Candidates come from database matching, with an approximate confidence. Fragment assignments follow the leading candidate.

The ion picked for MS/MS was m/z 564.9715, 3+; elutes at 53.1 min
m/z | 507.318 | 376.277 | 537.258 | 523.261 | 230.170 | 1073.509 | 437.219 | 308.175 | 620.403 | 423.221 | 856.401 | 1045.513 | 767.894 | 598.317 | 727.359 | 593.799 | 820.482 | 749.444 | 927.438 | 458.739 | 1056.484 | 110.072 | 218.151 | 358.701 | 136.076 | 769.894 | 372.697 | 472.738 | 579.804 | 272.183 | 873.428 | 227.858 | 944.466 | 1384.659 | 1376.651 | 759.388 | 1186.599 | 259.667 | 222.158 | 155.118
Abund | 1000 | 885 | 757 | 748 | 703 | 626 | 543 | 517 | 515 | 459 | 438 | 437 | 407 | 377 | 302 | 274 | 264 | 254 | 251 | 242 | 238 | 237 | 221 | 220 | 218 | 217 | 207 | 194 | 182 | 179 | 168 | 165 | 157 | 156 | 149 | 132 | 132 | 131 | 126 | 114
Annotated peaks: 376.277 y(1)+, 507.318 y(2)+, 620.403 y(3)+, 749.444 y(4)+, 820.482 y(5)+, 308.175 b(3)++, 372.697 b(4)++, 873.428 b(5)+, 437.219 b(5)++, 944.466 b(6)+, 472.738 b(6)++, 1073.509 b(7)+, 537.258 b(7)++, 1186.599 b(8)+, 593.799 b(8)++, 598.317 b(3)-NH3+, 727.359 b(4)-NH3+, 856.401 b(5)-NH3+, 927.438 b(6)-NH3+, 1056.484 b(7)-NH3+, 1045.513 a(7)+, 230.170 intact tag
Interpretation: [+229.1629]-NRDEEAELMK[+229.1629] - 99%
Modified residues: a TMT 6/10/11-plex tag on the N-terminus and a TMT 6/10/11-plex tag on K10
Calculated mass: 1691.8918 Da
Share of listed intensity explained: 68%
Neutral mass: 1691.893 Da

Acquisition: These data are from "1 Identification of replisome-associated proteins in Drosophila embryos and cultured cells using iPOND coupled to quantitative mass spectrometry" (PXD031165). The sample comes from Drosophila melanogaster. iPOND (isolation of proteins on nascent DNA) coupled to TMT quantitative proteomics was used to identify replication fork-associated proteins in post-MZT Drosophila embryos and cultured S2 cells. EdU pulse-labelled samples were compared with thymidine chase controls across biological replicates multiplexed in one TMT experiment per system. Recorded for this sample: extract: iPOND streptavidin pull-down of EdU-labelled nascent chromatin; multiplexed conditions: EdU pulse and thymidine chase replicates. Digest: trypsin. Frag. method: HCD.